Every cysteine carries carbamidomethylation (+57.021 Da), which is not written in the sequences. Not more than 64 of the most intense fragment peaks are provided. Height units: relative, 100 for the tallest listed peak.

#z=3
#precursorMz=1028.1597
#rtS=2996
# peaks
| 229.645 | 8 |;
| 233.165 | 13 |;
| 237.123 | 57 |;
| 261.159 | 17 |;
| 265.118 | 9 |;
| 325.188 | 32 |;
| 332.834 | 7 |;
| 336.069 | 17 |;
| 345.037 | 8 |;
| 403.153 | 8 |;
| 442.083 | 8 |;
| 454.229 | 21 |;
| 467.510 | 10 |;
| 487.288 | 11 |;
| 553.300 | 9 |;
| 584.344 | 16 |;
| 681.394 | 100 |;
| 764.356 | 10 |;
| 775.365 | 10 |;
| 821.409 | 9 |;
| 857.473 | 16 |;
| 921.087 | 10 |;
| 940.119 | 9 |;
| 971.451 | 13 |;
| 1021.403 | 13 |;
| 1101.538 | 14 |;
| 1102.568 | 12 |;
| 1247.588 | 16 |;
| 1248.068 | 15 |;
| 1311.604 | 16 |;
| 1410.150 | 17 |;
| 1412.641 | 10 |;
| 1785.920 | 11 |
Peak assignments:
487.288	y4
584.344	y5 +P
681.394	y6 +P
971.451	y16++
1101.538	y18++ +FL
1247.588	y20++ +EY
1311.604	y21++ +Q
940.119	y23+++ +PV
265.118	b2 +TY
237.123	a2
233.165	int. FL-CO
261.159	int. FL
325.188	int. PVQ
454.229	int. PVQE
764.356	int. PVQEYF
Top candidate: TYPVQEYFLEDCIQMTHFVPPPKDK
Est. probability: 90%
Modified residues: only the fixed ones; Chemical formula: C142H208N32O41S2; Monoisotopic mass: 3081.4616 Da; Precursor mass error: -1.4 ppm; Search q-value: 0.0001; Species: Homo sapiens; Neutral mass: 3081.457 Da

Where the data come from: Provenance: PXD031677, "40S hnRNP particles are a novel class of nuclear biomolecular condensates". The sample under study is from Homo sapiens. Protein cleavage by trypsin.